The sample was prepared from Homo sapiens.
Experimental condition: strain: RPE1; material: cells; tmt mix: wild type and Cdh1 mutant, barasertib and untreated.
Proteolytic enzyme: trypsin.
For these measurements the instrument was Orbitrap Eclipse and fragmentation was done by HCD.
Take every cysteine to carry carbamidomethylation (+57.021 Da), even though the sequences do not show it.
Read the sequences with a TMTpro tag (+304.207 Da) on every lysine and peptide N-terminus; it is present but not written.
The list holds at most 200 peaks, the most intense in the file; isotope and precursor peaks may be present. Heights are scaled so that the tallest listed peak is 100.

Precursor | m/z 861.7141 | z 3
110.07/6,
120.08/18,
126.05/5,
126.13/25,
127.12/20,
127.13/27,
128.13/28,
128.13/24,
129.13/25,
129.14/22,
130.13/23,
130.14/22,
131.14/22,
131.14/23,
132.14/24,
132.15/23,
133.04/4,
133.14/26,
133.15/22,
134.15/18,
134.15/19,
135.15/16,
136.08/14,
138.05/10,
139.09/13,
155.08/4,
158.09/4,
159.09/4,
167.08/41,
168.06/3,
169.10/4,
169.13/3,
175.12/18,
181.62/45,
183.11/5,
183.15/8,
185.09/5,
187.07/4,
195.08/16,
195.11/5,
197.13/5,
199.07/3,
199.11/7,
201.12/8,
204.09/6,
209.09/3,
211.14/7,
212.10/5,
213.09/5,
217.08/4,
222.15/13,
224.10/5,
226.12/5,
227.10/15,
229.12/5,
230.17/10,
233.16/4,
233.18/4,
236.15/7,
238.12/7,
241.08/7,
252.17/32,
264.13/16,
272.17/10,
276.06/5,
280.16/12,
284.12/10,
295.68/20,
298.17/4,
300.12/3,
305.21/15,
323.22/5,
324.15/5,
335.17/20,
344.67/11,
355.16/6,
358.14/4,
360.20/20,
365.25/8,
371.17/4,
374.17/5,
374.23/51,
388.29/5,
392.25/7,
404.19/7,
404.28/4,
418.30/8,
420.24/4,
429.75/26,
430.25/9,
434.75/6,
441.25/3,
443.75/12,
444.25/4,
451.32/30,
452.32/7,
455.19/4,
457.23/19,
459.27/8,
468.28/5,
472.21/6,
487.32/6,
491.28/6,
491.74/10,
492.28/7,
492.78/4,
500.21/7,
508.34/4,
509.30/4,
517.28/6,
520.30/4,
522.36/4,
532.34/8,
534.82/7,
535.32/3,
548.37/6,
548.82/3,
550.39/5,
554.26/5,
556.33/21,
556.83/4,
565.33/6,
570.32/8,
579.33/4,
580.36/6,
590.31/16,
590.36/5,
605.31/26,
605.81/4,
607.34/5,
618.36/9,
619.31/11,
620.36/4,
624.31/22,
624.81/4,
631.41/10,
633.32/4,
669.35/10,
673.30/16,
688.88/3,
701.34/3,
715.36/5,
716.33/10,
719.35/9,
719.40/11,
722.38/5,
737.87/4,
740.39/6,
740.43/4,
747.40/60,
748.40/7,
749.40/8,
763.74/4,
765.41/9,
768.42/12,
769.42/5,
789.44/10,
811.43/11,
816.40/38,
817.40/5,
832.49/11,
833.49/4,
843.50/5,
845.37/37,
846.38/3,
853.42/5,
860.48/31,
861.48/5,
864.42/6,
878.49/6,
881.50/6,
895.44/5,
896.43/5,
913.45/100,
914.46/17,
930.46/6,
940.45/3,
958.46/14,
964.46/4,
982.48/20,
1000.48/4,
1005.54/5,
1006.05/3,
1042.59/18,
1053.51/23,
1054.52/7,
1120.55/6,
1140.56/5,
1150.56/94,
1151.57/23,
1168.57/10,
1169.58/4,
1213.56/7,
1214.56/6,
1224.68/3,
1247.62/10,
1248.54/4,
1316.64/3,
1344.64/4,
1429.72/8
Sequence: S[+79.9663]PFEIIS[+79.9663]PPAS[+79.9663]PPEMVGQR
Assignment confidence: 0.99
Error: -1.9 ppm
Explained intensity: 51%
Cleavages seen: 13 of 18
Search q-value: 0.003
Observed mass: 2582.120 Da
Order not fixed by the main ion series: P2-F3, I6-S7, P9-S11, G17-Q18
Peaks accounted for: 120.08 -> immonium F, 126.13 -> tag reporter, 127.12 -> tag reporter, 127.13 -> tag reporter, 128.13 -> tag reporter, 128.13 -> tag reporter, 129.13 -> tag reporter, 129.14 -> tag reporter, 130.13 -> tag reporter, 130.14 -> tag reporter, 131.14 -> tag reporter, 131.14 -> tag reporter, 132.14 -> tag reporter, 132.15 -> tag reporter, 133.14 -> tag reporter, 133.15 -> tag reporter, 134.15 -> tag reporter, 134.15 -> tag reporter, 135.15 -> tag reporter, 158.09 -> y1-NH3, 169.10 -> int(PA), 175.12 -> y1, 195.11 -> int(PP), 199.11 -> int(PE-CO), 209.09 -> int(PE-H2O), 227.10 -> int(PE), 305.21 -> intact tag, 324.15 -> int(PPE), 358.14 -> int(PEM), 360.20 -> y3, 374.17 -> int(PFE), 441.25 -> y4-H2O, 455.19 -> int(PPEM), 457.23 -> y8++, 459.27 -> y4, 472.21 -> b1, 491.74 -> y9-H3PO4++, 554.26 -> int(PPEMV), 590.31 -> y5, 618.36 -> b3-H3PO4, 624.31 -> y12-H3PO4++, 624.81 -> y12-H3PO4++ 13C, 673.30 -> y12++, 701.34 -> y6-H2O, 716.33 -> b3, 719.35 -> y6, 747.40 -> b4-H3PO4, 748.40 -> b4-H3PO4 13C, 816.40 -> y7, 817.40 -> y7 13C, 845.37 -> b4, 846.38 -> b4 13C, 895.44 -> y8-H2O, 896.43 -> y8-NH3, 913.45 -> y8, 914.46 -> y8 13C, 930.46 -> a5, 940.45 -> b5-H2O, 958.46 -> b5, 982.48 -> y9-H3PO4, 1053.51 -> y10-H3PO4, 1054.52 -> y10-H3PO4 13C, 1140.56 -> b7-H3PO4, 1150.56 -> y11-H3PO4, 1151.57 -> y11-H3PO4 13C, 1247.62 -> y12-H3PO4, 1248.54 -> y11